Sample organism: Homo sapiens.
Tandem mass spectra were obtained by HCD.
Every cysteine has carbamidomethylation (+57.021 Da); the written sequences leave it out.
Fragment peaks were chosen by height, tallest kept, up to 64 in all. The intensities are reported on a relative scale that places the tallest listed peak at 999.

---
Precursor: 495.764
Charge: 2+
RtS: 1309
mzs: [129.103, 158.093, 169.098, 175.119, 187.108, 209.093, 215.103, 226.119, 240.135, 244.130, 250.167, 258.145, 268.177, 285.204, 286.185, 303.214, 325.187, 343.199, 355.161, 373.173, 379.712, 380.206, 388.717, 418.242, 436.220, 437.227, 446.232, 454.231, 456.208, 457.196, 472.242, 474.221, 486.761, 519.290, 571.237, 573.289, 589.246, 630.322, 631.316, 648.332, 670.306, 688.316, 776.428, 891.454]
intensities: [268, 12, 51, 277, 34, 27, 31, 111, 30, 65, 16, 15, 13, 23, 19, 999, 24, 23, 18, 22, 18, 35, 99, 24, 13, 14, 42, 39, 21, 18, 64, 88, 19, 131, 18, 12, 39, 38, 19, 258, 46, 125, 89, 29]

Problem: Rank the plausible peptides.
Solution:
1. VDKETDKR (secure)

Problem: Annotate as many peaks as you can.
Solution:
- y1-NH3, 158.09
- y1, 175.12
- a2, 187.11
- b2, 215.10
- int KE-H2O, 240.14
- int DK, 244.13
- int KE, 258.15
- y2-H2O, 285.20
- y2-NH3, 286.19
- y2, 303.21
- b3-H2O, 325.19
- b3, 343.20
- int DKE-H2O, 355.16
- int DKE, 373.17
- y6-H2O++, 379.71
- y6-NH3++, 380.21
- y6++, 388.72
- y3, 418.24
- y7-H2O++, 437.23
- y7++, 446.23
- b4-H2O, 454.23
- b4, 472.24
- int DKET, 474.22
- precursor-H2O++, 486.76
- y4, 519.29
- b5, 573.29
- y5-H2O, 630.32
- y5, 648.33
- b6-H2O, 670.31
- b6, 688.32
- y6, 776.43
- y7, 891.45